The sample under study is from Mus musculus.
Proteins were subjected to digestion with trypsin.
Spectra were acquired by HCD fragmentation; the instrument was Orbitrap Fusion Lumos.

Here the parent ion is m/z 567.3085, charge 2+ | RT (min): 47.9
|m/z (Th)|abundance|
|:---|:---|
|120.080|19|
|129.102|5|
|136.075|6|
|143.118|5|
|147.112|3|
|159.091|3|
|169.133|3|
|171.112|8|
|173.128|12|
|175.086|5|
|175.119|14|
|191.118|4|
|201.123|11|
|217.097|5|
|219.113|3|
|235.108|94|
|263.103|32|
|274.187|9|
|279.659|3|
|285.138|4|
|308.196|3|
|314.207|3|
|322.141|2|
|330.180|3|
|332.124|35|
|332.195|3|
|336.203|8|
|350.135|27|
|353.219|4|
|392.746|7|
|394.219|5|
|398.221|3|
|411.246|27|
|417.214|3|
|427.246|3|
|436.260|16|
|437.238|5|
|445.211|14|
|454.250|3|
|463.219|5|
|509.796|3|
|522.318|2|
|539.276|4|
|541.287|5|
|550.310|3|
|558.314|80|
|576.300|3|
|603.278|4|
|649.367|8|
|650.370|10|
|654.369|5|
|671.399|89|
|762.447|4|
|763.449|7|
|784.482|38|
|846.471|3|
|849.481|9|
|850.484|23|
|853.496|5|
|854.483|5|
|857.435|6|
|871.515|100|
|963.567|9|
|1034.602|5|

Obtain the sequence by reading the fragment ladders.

Precursor (2+) at m/z 567.3085: neutral mass 1132.602 Da.

y series, read from the C-terminus, starting from water plus a proton (19.018):
y1 175.119: +156.101 = R
y2 274.187: +99.068 = V
y3 411.246: +137.059 = H
y4 558.314: +147.068 = F
y5 671.399: +113.085 = L/I
y6 784.482: +113.083 = L/I
y7 871.515: +87.033 = S
Last y ion to whole peptide (MH+): 262.09 = a gap that fits D + F, or M + M (order open)

b ladder, starting at 1.007 for a proton, read from the N-terminus:
b2 263.103: +262.096 = a gap that fits D + F, or M + M (order open)
b3 350.135: +87.032 = S
b4 463.219: +113.084 = L/I
b5 576.300: +113.081 = L/I

These steps get as far as [gap 262.096]SLLFHVR, leaving the gaps open. L is written for L/I.

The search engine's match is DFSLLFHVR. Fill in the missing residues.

- DF: calculated 262.095, observed 262.096
Total: 1132.603 Da calculated, 1132.602 Da from the precursor.

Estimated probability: 0.99
Peak identities:
immonium F: 120.080
int SL-CO: 173.128
y1: 175.119
int SL: 201.123
a2: 235.108
b2: 263.103
y2: 274.187
y4(2+): 279.659
int SLL: 314.207
a3: 322.141
b3-H2O: 332.124
y5(2+): 336.203
b3: 350.135
y6(2+): 392.746
y3-NH3: 394.219
int LFH: 398.221
y3: 411.246
y7(2+): 436.260
b4-H2O: 445.211
b4: 463.219
y8(2+): 509.796
y4-NH3: 541.287
y4: 558.314
b5: 576.300
y5-NH3: 654.369
y5: 671.399
y6: 784.482
y7-H2O: 853.496
y7-NH3: 854.483
y7: 871.515